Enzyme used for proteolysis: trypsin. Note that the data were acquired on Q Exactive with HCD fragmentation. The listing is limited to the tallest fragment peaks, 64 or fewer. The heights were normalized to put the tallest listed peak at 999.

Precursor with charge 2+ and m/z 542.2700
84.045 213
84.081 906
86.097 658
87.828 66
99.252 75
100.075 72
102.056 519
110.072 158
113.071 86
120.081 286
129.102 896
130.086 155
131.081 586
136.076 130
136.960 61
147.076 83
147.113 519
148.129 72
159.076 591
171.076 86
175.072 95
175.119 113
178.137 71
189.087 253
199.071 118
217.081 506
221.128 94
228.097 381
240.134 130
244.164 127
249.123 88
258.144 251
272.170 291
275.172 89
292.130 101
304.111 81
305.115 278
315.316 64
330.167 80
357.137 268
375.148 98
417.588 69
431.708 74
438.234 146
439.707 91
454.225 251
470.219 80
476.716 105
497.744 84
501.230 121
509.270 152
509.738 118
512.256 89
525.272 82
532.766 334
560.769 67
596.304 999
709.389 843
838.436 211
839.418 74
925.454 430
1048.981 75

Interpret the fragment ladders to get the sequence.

With a charge of 2+, the precursor at m/z 542.2700 amounts to 1082.525 Da as a neutral molecule.

Here is the y series, read from the C-terminus and starting from water plus a proton (19.018):
y1 147.113: +128.095 = K
y2 275.172: +128.059 = Q
y3 438.234: +163.062 = Y
y4 509.270: +71.036 = A
y5 596.304: +87.034 = S
y6 709.389: +113.085 = L/I
y7 838.436: +129.047 = E
y8 925.454: +87.018 = S
From: last y ion; to: whole peptide (MH+); difference: 158.08 = possibly A + S, or G + T

Stepping through the b ions from the N-terminus, beginning from a proton (1.007):
b2 159.076: +158.069 = possibly A + S, or G + T
b4 375.148: +216.072 = possibly D + T, or E + S

Partial sequence: (158.069 Da)SELSAYQK. I and L are not distinguished.

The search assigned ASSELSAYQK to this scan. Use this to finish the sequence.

158.069 = AS (calculated 158.069)
Whole peptide: calculated 1082.524 Da, measured 1082.525.

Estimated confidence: near certain, 99%
Fragment matches: imm(E-H2O) 84.045 | imm(K-NH3) 84.081 | imm(L/I) 86.097 | imm(E) 102.056 | y1-H2O 129.102 | y1-NH3 130.086 | a2 131.081 | imm(Y) 136.076 | internal SS-CO 147.076 | y1 147.113 | b2 159.076 | internal SS 175.072 | internal SE-CO 189.087 | internal SE-H2O 199.071 | internal SE 217.081 | b3-H2O 228.097 | y2-NH3 258.144 | y2 275.172 | internal YQ 292.130 | internal SEL 330.167 | b4-H2O 357.137 | b4 375.148 | y3 438.234 | y8-H2O++ 454.225 | b5-H2O 470.219 | y9-H2O++ 497.744 | y4 509.270 | y5 596.304 | y6 709.389 | y7 838.436 | y8 925.454